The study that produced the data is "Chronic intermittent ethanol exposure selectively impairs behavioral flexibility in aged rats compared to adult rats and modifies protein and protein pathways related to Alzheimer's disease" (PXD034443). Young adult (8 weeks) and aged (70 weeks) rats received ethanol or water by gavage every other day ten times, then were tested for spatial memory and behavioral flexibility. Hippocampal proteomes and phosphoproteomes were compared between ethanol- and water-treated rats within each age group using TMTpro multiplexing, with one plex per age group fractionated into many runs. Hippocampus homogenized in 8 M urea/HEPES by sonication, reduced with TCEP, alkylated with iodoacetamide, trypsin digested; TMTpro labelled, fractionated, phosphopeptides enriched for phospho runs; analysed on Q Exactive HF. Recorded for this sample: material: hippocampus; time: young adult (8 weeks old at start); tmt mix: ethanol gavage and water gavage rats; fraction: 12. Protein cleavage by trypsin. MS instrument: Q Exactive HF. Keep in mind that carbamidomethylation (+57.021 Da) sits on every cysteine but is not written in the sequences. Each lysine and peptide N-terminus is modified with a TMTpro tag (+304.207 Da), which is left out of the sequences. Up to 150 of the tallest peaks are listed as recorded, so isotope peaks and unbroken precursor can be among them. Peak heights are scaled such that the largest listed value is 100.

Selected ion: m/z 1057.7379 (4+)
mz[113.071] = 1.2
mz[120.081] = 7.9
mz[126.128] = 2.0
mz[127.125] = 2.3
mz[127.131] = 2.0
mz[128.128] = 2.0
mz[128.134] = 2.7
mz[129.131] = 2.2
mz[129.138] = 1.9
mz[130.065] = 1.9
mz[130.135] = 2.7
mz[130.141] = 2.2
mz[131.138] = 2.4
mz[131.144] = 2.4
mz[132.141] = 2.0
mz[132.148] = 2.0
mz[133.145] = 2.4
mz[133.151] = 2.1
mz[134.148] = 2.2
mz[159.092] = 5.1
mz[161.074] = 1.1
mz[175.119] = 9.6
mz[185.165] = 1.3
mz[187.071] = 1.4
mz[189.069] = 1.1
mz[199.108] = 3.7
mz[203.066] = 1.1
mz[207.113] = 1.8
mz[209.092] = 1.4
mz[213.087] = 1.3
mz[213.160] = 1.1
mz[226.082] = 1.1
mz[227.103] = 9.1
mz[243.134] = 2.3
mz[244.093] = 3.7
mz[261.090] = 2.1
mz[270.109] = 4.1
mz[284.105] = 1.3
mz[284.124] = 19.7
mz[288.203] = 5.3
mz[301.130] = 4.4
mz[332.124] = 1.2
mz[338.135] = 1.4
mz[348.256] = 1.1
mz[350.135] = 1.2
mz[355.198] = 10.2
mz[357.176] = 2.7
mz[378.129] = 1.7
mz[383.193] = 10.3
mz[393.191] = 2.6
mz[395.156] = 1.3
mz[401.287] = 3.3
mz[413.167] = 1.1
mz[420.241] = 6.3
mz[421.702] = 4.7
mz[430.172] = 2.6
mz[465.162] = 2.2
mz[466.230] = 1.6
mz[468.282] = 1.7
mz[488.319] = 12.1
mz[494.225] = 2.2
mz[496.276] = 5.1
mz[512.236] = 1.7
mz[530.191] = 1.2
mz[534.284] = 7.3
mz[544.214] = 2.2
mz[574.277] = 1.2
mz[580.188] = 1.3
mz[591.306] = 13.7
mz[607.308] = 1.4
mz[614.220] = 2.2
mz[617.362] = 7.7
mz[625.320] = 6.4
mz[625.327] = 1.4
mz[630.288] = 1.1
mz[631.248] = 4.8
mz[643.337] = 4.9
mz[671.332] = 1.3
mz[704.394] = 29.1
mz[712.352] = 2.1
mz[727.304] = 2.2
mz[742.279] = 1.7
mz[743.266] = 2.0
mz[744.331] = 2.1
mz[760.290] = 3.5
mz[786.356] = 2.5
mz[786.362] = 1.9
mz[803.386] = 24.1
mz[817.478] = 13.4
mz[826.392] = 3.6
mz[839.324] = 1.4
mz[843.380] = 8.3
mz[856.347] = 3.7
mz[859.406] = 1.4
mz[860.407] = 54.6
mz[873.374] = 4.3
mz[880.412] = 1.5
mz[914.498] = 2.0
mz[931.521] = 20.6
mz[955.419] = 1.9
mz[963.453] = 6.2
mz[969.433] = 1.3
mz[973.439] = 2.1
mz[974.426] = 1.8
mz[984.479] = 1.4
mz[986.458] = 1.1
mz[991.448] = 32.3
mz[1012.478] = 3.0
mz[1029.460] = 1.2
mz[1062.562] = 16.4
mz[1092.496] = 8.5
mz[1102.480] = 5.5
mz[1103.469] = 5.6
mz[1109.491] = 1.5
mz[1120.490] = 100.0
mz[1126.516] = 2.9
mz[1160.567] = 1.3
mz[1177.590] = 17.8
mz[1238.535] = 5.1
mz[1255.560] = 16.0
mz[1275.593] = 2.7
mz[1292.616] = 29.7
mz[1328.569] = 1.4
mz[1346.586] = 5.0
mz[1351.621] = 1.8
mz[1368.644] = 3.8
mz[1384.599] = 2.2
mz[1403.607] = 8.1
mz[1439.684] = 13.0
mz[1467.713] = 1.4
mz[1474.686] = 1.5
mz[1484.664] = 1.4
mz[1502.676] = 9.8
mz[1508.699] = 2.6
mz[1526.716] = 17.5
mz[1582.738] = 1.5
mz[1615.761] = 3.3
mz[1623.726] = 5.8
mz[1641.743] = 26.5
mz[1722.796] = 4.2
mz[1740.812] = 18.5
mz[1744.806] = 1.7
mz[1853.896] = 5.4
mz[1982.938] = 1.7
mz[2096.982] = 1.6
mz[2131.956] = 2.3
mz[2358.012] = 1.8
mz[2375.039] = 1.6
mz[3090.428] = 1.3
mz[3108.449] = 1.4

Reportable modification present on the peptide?
No, nothing to report.

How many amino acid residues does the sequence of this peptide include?
Peptide length = 35 residues.

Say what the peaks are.
175.119 y1 +R, 288.203 y2 +L, 401.287 y3 +L, 488.319 y4 +S, 617.362 y5 +E, 704.394 y6 +S, 817.478 y7 +L, 931.521 y8 +N, 1062.562 y9 +M, 1177.590 y10 +D, 1292.616 y11 +D, 1439.684 y12 +F, 1526.716 y13 +S, 1641.743 y14 +D, 1740.812 y15 +V, 1853.896 y16 +I, 1982.938 y17 +E, 2096.982 y18 +N, 3108.449 y27, 420.241 b1 +D, 534.284 b2 +N, 591.306 b3 +G, 803.386 b5 +PD, 860.407 b6 +G, 991.448 b7 +M, 1120.490 b8 +E, 1346.586 b10 +PE, 1403.607 b11 +G, 1502.676 b12 +V, 1615.761 b13 +I, 1744.806 b14 +E, 2131.956 b17 +SNW, 2375.039 b19 +NE, 914.498 y8-NH3, 1160.567 y10-NH3, 1275.593 y11-NH3, 1508.699 y13-H2O, 1623.726 y14-H2O, 1722.796 y15-H2O, 3090.428 y27-H2O, 574.277 b3-NH3, 671.332 b4-NH3, 786.356 b5-NH3, 843.380 b6-NH3, 973.439 b7-H2O, 974.426 b7-NH3, 1102.480 b8-H2O, 1103.469 b8-NH3, 1328.569 b10-H2O, 1484.664 b12-H2O, 2358.012 b19-NH3, 963.453 a7, 1092.496 a8, 1474.686 a12, 161.074 internal GM-CO, 185.165 internal VI-CO, 187.071 internal EG, 189.069 internal GM, 199.108 internal EP-CO, 203.066 internal DS, 209.092 internal EP-H2O, 213.087 internal PD, 213.160 internal VI, 226.082 internal NE-H2O, 227.103 internal EP, 243.134 internal IE, 244.093 internal NE, 261.090 internal ME, 270.109 internal GPD, 284.124 internal PEG, 301.130 internal NW, 332.124 internal DSF-H2O, 350.135 internal DSF, 357.176 internal NEI, 378.129 internal FDD, 383.193 internal PEGV, 413.167 internal EPEG, 430.172 internal WNE, 465.162 internal DSFD, 496.276 internal PEGVI, 530.191 internal PDGME, 544.214 internal NWNE, 625.320 internal PEGVIE, 120.081 imm(F), 159.092 imm(W), 126.128 reporter ion, 127.125 reporter ion, 127.131 reporter ion, 128.128 reporter ion, 128.134 reporter ion, 129.131 reporter ion, 129.138 reporter ion, 130.135 reporter ion, 130.141 reporter ion, 131.138 reporter ion, 131.144 reporter ion, 132.141 reporter ion, 132.148 reporter ion, 133.145 reporter ion, 133.151 reporter ion, 134.148 reporter ion

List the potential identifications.
DNGPDGMEPEGVIESNWNEIVDSFDDMNLSESLLR
P(correct): 0.99

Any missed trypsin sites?
There are none.

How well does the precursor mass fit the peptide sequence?
Calculation gives m/z 1057.7378, hence an error of +0.1 ppm.

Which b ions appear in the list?
b1, b2, b3, b5, b6, b7, b8, b10, b11, b12, b13, b14, b17 and b19.